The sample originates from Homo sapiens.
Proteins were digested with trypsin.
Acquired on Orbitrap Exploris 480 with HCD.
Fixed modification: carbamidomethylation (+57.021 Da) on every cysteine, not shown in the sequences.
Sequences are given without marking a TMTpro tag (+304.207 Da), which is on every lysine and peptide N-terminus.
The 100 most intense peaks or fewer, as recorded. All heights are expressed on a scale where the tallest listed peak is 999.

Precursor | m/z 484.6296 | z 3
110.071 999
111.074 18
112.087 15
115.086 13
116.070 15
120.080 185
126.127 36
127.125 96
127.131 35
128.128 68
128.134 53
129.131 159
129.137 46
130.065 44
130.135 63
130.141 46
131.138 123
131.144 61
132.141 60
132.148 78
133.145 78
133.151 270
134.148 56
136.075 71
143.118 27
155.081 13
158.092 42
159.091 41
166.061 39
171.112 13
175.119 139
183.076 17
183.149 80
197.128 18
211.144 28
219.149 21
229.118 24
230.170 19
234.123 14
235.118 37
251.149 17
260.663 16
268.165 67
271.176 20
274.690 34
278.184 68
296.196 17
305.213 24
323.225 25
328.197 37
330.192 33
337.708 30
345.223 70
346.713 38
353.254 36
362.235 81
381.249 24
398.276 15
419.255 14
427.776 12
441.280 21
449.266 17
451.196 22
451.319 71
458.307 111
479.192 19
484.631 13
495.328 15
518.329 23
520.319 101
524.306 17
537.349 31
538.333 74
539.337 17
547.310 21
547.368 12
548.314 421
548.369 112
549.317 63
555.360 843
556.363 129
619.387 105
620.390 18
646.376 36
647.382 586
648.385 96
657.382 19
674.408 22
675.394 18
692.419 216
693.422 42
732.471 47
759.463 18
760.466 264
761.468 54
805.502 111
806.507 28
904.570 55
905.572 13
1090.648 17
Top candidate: GWVIHPLGLR (very high)
Theoretical neutral mass: 1450.8733 Da
Explained intensity: 85%
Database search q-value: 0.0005
Protein match: Band 3 anion transport protein (SLC4A1, P02730)
Measured neutral mass: 1450.867 Da
Order taken from the database: G8-L9
Assignments:
175.119 y1
345.223 y3
458.307 y4
555.360 y5
278.184 y5(2+)
692.419 y6
346.713 y6(2+)
805.502 y7
904.570 y8
1090.648 y9
362.235 b1
548.314 b2
647.382 b3
760.466 b4
449.266 b5(2+)
158.092 y1-NH3
271.176 y2-NH3
328.197 y3-NH3
441.280 y4-NH3
538.333 y5-NH3
675.394 y6-NH3
520.319 a2
619.387 a3
732.471 a4
484.631 parent(3+)
143.118 int. LG-CO
171.112 int. LG
183.149 int. PL-CO
211.144 int. PL
235.118 int. HP
251.149 int. IH
268.165 int. PLG
381.249 int. PLGL
110.071 Imm-H
112.087 Imm-R-NH3
159.091 Imm-W
305.213 intact tag
126.127 reporter ion
127.125 reporter ion
127.131 reporter ion
128.128 reporter ion
128.134 reporter ion
129.131 reporter ion
129.137 reporter ion
130.135 reporter ion
130.141 reporter ion
131.138 reporter ion
131.144 reporter ion
132.141 reporter ion
132.148 reporter ion
133.145 reporter ion
133.151 reporter ion
134.148 reporter ion
111.074 Imm-H isotope
539.337 y5-NH3 isotope
549.317 b2 isotope
556.363 y5 isotope
620.390 a3 isotope
648.385 b3 isotope
693.422 y6 isotope
761.468 b4 isotope
806.507 y7 isotope
905.572 y8 isotope